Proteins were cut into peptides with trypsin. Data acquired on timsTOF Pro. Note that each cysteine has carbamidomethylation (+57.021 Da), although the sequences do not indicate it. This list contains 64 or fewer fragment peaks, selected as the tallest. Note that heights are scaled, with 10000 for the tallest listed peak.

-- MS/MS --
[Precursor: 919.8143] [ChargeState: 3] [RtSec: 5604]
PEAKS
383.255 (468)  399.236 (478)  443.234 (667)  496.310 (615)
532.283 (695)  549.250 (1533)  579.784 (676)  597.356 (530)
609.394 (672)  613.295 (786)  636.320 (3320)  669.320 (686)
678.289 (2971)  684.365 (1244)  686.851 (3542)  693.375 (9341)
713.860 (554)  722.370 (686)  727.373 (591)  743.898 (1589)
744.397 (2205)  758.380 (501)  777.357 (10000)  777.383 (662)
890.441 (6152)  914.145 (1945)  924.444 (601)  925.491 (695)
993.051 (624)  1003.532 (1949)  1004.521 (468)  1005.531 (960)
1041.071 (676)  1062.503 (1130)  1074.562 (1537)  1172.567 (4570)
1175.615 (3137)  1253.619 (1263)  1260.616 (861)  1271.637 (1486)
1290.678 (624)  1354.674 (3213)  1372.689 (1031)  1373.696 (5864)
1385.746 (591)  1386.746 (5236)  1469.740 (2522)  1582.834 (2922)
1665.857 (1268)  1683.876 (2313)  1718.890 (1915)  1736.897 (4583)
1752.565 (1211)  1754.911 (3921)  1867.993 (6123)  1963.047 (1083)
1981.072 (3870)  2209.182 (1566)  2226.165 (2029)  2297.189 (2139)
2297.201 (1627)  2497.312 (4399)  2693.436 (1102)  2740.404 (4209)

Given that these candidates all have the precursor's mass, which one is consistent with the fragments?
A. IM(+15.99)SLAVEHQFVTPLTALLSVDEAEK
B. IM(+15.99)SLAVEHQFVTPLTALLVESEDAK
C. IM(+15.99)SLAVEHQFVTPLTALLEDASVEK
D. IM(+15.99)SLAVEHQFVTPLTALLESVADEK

Candidate B: IM(+15.99)SLAVEHQFVTPLTALLVESEDAK. Matched b and y ions by option: 23 for A, 26 for B, 23 for C and 23 for D.

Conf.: 99%
Identified fragments: 443.23 b4-H2O | 496.31 internal-PLTAL | 532.28 b5 | 549.25 y5 | 609.39 internal-PLTALL | 636.32 b11++ | 678.29 y6 | 684.37 y13-H2O++ | 686.85 b12++ | 693.38 y13++ | 743.90 y14++ | 744.40 y14++ M+1 | 777.36 y7 | 890.44 y8 | 914.15 precursor-NH3+++ | 925.49 b17-H2O++ | 1003.53 y9 | 1074.56 y10 | 1172.57 b10 | 1175.62 y11 | 1253.62 b11-H2O | 1271.64 b11 | 1354.67 b12-H2O | 1372.69 b12 | 1385.75 y13 | 1469.74 b13 | 1582.83 b14 | 1665.86 b15-H2O | 1683.88 b15 | 1736.90 b16-H2O | 1754.91 b16 | 1867.99 b17 | 1963.05 b18-H2O | 1981.07 b18 | 2209.18 b20 | 2226.17 y20 | 2297.20 y21 | 2497.31 y23